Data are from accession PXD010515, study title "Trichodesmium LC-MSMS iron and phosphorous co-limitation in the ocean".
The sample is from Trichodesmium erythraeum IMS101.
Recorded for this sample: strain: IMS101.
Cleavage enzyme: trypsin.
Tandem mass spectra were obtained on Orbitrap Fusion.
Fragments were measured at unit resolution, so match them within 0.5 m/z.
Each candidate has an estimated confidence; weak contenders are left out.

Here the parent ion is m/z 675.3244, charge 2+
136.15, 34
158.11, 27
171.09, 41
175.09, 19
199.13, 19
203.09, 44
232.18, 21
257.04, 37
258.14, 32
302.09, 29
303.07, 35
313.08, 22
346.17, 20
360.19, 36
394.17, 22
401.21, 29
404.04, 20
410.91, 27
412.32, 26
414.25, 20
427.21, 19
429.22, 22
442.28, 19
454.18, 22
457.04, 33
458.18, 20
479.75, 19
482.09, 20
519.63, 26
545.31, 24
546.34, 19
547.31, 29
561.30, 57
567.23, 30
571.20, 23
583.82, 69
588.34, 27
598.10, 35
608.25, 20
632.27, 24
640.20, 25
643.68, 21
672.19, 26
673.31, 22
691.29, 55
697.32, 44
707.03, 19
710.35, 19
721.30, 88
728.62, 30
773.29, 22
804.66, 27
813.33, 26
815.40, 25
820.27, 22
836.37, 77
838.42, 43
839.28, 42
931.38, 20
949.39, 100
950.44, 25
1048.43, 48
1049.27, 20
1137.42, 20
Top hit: VAMVIDC[Carbamidomethyl]PSTEK
How sure: confident, 99%
Also possible: nothing close
Calculated monoisotopic mass: 1348.6367 Da | Intensity explained: 29% | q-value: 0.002 | Species: Trichodesmium erythraeum | Observed mass: 1348.634 Da
What each peak is:
y5: 561.30
y6: 721.30
y7: 836.37
y8: 949.39
y9: 1048.43
b2: 171.09
b3: 302.09
b4: 401.21
y3-NH3: 360.19
y8-H2O: 931.38
y8 isotope: 950.44
y9 isotope: 1049.27